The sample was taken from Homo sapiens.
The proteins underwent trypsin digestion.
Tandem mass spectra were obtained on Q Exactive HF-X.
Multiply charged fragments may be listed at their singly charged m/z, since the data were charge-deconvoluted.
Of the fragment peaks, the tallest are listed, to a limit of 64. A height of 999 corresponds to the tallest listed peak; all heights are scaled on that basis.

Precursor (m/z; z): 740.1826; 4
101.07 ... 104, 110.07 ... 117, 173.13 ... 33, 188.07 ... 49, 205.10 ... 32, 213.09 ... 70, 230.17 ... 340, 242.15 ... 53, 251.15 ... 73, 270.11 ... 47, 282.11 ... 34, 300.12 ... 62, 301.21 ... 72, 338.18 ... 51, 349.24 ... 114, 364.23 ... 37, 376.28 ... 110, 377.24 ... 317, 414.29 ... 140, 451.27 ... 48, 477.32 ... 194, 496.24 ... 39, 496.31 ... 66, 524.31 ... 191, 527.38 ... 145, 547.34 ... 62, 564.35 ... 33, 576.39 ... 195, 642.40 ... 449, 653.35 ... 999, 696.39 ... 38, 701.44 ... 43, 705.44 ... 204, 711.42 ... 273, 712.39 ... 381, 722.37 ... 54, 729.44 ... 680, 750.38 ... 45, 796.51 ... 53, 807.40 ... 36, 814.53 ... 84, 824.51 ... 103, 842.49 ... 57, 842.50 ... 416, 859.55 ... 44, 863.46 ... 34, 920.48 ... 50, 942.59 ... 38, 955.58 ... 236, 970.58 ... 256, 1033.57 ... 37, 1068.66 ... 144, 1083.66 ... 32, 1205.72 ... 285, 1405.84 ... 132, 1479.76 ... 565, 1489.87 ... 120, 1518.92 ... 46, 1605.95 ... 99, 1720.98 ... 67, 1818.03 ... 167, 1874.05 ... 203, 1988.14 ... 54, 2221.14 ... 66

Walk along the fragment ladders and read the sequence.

A precursor at m/z 740.1826 with charge 4+ means a neutral mass of 2956.701 Da.

y series, reading in from the C-terminus, initial value water plus a proton (19.018):
y1 376.28: +357.26 = K(+229.16)
y2 477.32: +101.04 = T
y3 576.39: +99.07 = V
y4 705.44: +129.05 = E
y5 842.49: +137.05 = H
y6 955.58: +113.09 = L/I
y7 1068.66: +113.08 = L/I
y8 1205.72: +137.06 = H
y10 1405.84: +200.12 = perhaps L/I + S, or T + V (order unknown)
y11 1518.92: +113.08 = L/I
y12 1605.95: +87.03 = S
y13 1720.98: +115.03 = D
y14 1818.03: +97.05 = P
y16 1988.14: +170.11 = perhaps A + V, or G + L/I (order unknown)
From the last y ion to the whole peptide (MH+): 969.57 = unidentified residues

b-ion ladder, read starting at the N-terminus, from a single proton (1.007):
b1 301.21: +300.20 = A with the terminal +229.16
b2 414.29: +113.08 = L/I
b3 527.38: +113.09 = L/I
b4 642.40: +115.02 = D
b5 729.44: +87.04 = S
b7 970.58: +241.14 = perhaps L/I + Q (order unknown)
b8 1083.66: +113.08 = L/I

From b 1083.66, y 1818.03 and the neutral mass: 57.03 = G

Result: [+229.1629]-ALLDS[gap 241.14]LGPDSL[gap 200.12]HLLHEVTK[+229.1629], incomplete where a mass is shown. Each L may be isoleucine.

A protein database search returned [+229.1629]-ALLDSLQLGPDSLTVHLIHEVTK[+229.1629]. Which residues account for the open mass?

241.14: LQ, 241.143 by calculation
200.12: TV, 200.116 by calculation
The whole peptide comes to 2956.700 Da, against 2956.701 measured.

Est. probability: 99%
Peaks accounted for:
y1 376.28
y2 477.32
y3 576.39
y4 705.44
y5 842.49
y6 955.58
y7 1068.66
y8 1205.72
y10 1405.84
y11 1518.92
y12 1605.95
y13 1720.98
y14 1818.03
y16 1988.14
b1 301.21
b2 414.29
b3 527.38
b4 642.40
b5 729.44
b7 970.58
b8 1083.66
b5-H2O 711.42
b6-H2O 824.51
a5 701.44
a7 942.59
int PD 213.09
int LQ 242.15
int HL 251.15
int GPD 270.11
int PDS-H2O 282.11
int PDS 300.12
int TVH 338.18
int HLI 364.23
int LTVH 451.27
Q immonium 101.07
H immonium 110.07
tag ion 230.17